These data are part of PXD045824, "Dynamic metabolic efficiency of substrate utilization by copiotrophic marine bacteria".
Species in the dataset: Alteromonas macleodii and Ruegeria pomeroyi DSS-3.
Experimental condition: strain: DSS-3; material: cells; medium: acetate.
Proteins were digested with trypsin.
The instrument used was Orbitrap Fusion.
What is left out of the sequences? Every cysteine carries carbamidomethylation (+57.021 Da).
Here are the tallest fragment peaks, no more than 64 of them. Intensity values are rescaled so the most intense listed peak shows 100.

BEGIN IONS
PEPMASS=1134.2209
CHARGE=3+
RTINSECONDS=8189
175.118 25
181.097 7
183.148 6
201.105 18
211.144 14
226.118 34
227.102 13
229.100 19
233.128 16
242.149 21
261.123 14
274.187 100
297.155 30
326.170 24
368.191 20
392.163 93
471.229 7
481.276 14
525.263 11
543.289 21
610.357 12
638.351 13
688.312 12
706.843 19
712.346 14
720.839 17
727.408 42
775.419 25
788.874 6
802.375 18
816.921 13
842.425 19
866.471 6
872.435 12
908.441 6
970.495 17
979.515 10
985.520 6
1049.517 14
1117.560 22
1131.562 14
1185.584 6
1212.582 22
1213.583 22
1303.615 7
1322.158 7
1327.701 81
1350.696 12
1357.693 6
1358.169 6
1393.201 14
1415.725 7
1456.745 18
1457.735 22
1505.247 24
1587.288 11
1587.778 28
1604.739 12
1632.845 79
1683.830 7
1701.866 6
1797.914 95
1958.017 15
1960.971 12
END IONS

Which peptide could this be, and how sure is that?
- MPYPQAAILGCTHYPLMEPIFQDALGPDVR (confidence 99%)

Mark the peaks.
y1 (175.118); y2 (274.187); y5 (543.289); y7 (727.408); y8 (842.425); y9 (970.495); y10 (1117.560); y12 (1327.701); y13 (1456.745); y14 (1587.778); y16 (1797.914); y17 (1960.971); y18 2+ (1049.517); y27 2+ (1505.247); b2 (229.100); b3 (392.163); b6 (688.312); b8 (872.435); b9 (985.520); b12 (1303.615); b13 2+ (720.839); b14 2+ (802.375); y15-NH3 (1683.830); a2 (201.105); int(PL-CO) (183.148); int(PL) (211.144); int(PQ) (226.118); int(EP) (227.102); int(PY-CO) (233.128); int(ALG) (242.149); int(PY) (261.123); int(PQA) (297.155); int(PQAA) (368.191); int(PLME) (471.229); int(PQAAI) (481.276)